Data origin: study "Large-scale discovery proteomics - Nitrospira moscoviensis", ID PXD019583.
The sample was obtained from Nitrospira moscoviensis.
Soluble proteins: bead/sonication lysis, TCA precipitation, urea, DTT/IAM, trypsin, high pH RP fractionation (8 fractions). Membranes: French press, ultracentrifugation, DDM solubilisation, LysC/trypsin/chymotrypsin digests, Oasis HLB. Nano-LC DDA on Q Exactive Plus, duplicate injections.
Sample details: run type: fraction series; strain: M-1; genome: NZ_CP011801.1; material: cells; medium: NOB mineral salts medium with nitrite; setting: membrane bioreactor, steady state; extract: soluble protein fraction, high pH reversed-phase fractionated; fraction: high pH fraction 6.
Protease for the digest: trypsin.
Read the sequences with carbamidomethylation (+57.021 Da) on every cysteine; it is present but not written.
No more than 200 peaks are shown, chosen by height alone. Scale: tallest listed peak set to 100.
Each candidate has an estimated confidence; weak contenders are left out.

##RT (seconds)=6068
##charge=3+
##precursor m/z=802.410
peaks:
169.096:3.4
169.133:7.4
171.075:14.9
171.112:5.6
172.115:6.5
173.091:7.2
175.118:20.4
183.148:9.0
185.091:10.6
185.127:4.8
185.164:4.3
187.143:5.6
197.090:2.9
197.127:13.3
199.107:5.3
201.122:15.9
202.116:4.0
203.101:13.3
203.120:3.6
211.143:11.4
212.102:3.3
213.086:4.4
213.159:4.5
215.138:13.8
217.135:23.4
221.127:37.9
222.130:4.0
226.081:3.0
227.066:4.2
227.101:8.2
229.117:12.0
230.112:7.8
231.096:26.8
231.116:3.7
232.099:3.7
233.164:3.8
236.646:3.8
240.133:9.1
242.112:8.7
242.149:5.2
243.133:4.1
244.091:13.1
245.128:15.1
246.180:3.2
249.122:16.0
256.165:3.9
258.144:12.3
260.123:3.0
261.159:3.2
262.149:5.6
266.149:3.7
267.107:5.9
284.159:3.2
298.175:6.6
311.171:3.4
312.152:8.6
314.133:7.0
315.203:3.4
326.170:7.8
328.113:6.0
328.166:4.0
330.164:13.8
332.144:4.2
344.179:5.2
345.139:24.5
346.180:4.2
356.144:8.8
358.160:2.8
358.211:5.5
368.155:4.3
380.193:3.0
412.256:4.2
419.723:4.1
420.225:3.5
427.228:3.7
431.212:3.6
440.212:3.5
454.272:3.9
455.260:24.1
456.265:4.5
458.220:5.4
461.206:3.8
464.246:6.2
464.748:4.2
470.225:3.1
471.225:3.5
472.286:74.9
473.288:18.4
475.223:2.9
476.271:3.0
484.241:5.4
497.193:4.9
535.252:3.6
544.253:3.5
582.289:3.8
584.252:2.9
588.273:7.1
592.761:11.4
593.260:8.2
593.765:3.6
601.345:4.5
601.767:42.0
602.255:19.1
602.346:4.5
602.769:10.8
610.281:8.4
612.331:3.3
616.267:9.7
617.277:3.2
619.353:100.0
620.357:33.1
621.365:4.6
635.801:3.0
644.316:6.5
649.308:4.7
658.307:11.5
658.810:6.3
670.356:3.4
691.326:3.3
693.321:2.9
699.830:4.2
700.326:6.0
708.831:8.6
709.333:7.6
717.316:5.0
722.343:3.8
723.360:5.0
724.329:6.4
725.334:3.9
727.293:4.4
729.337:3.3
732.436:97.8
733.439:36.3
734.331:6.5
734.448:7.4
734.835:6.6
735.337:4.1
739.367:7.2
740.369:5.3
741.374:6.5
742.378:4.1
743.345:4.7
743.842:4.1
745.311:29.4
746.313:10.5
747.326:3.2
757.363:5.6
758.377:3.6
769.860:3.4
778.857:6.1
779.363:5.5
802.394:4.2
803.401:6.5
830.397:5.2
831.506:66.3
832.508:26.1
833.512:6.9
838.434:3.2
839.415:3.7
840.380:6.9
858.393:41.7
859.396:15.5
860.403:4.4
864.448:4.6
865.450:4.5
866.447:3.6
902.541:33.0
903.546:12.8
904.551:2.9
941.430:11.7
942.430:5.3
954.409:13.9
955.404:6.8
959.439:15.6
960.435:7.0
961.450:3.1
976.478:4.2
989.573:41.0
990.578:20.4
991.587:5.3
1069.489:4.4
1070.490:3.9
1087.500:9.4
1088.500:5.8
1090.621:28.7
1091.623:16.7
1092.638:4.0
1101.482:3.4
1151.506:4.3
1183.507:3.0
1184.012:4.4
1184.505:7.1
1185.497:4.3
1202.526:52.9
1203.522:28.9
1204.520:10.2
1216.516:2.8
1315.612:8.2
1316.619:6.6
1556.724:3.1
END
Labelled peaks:
m/z 171.112: internal AV
m/z 175.118: y1
m/z 183.148: internal PL-CO
m/z 185.164: internal VL-CO
m/z 187.143: internal IT-CO
m/z 197.127: internal IT-H2O
m/z 201.122: internal LS
m/z 202.116: internal TQ-CO
m/z 203.101: internal TE-CO
m/z 211.143: internal PL
m/z 212.102: internal TQ-H2O
m/z 213.086: internal TE-H2O
m/z 213.159: internal VL
m/z 215.138: internal IT
m/z 221.127: a2
m/z 222.130: a2 iso1
m/z 229.117: internal DL
m/z 230.112: internal TQ
m/z 231.096: internal TE
m/z 232.099: internal TE iso1
m/z 233.164: internal LF-CO
m/z 236.646: y4++
m/z 240.133: internal SAV-H2O
m/z 242.112: internal TSA-H2O
m/z 243.133: internal EI
m/z 244.091: internal QD
m/z 245.128: internal FP
m/z 249.122: b2
m/z 258.144: internal SAV
m/z 260.123: internal TSA
m/z 261.159: internal LF
m/z 262.149: y2
m/z 267.107: internal EH
m/z 298.175: internal PLS
m/z 312.152: internal DLT-H2O
m/z 326.170: internal EIT-H2O
m/z 330.164: internal DLT
m/z 344.179: internal EIT
m/z 345.139: internal TQD
m/z 358.211: internal LFP
m/z 368.155: internal TEH
m/z 380.193: internal HEI
m/z 454.272: y4-H2O
m/z 455.260: y4-NH3
m/z 456.265: y4-NH3 iso1
m/z 458.220: internal ITQD
m/z 461.206: b4-H2O
m/z 472.286: y4
m/z 473.288: y4 iso1
m/z 497.193: internal TEHE
m/z 535.252: b9-H2O++
m/z 544.253: b9++
m/z 588.273: a5
m/z 592.761: b10-H2O++
m/z 593.260: b10-H2O++ iso1
m/z 593.765: b10-H2O++ iso2
m/z 601.345: y5-H2O
m/z 601.767: b10++
m/z 616.267: b5
m/z 619.353: y5
m/z 620.357: y5 iso1
m/z 621.365: y5 iso2
m/z 649.308: b11-H2O++
m/z 658.307: b11++
m/z 658.810: b11++ iso1
m/z 699.830: b12-H2O++
m/z 700.326: b12-H2O++ iso1
m/z 708.831: b12++
m/z 709.333: b12++ iso1
m/z 717.316: a6
m/z 732.436: y6
m/z 733.439: y6 iso1
m/z 734.448: y6 iso2
m/z 743.345: b13-H2O++
m/z 743.842: b13-H2O++ iso1
m/z 745.311: b6
m/z 746.313: b6 iso1
m/z 778.857: b14-H2O++
m/z 779.363: b14-H2O++ iso1
m/z 830.397: a7
m/z 831.506: y7
m/z 832.508: y7 iso1
m/z 833.512: y7 iso2
m/z 840.380: b7-H2O
m/z 858.393: b7
m/z 859.396: b7 iso1
m/z 860.403: b7 iso2
m/z 902.541: y8
m/z 903.546: y8 iso1
m/z 904.551: y8 iso2
m/z 941.430: b8-H2O
m/z 942.430: b8-H2O iso1
m/z 959.439: b8
m/z 960.435: b8 iso1
m/z 989.573: y9
m/z 990.578: y9 iso1
m/z 991.587: y9 iso2
m/z 1069.489: b9-H2O
m/z 1070.490: b9-H2O iso1
m/z 1087.500: b9
m/z 1088.500: b9 iso1
m/z 1090.621: y10
m/z 1091.623: y10 iso1
m/z 1184.505: b10-H2O
m/z 1202.526: b10
m/z 1203.522: b10 iso1
m/z 1204.520: b10 iso2
m/z 1315.612: b11
m/z 1316.619: b11 iso1
m/z 1556.724: b14-H2O
Proposed sequence: TFTEHEITQDLTSAVLFPLSR
Match confidence: 0.99
Chemical formula: C108H169N27O35
Monoisotopic mass: 2404.2274 Da
Explained intensity: 77%
Backbone bonds with an ion: 16 of 20
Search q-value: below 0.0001
Protein: Uncharacterized protein (NITMOv2_1173, A0A0K2G9R6)
Position in protein: 334-354
Organism: Nitrospira moscoviensis
Precursor neutral mass: 2404.208 Da